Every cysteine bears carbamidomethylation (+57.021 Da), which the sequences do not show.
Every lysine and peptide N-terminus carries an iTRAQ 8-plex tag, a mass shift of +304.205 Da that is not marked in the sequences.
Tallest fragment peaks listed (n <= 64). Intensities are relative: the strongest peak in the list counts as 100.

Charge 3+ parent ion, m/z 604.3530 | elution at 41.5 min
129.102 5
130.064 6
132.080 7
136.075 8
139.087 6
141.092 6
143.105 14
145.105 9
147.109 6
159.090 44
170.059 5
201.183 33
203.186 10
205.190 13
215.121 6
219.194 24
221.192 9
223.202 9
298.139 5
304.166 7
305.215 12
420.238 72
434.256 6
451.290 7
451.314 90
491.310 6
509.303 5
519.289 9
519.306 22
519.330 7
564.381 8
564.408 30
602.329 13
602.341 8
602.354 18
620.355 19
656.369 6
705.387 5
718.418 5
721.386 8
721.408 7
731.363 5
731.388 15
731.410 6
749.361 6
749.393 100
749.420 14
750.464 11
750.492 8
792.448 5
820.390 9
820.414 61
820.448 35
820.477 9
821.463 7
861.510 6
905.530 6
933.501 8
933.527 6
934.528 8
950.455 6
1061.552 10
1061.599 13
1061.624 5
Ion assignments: W immonium = 159.090 | tag ion = 305.215 | b1+ = 420.238 | y1+ = 451.314 | a2+ = 491.310 | b2+ = 519.306 | y2+ = 564.408 | b3-H2O+ = 602.341 | b3+ = 620.355 | a4+ = 721.408 | b4-H2O+ = 731.388 | b4+ = 749.393 | y3+ = 750.492 | a5+ = 792.448 | b5+ = 820.448 | y4-NH3+ = 861.510 | a6+ = 905.530 | b6+ = 933.527 | b7+ = 1061.599
Call: DVTEAIQWIK (prob. 99%)
Calculated mass: 1810.0450 Da
Precursor error: -4.3 ppm
Share of listed intensity explained: 53%
Bonds covered: 9 of 9
From protein: Spectrin alpha, erythrocytic 1 (SPTA1, A0ABI7X200)
Residues: 263-272
Order taken from the database: none

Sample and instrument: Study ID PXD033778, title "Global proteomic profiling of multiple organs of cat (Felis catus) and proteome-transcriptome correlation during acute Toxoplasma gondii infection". The origin of the sample is Felis catus. The sample: time: 7 days post-infection. Digest: trypsin. Mass spectrometer: TripleTOF 5600.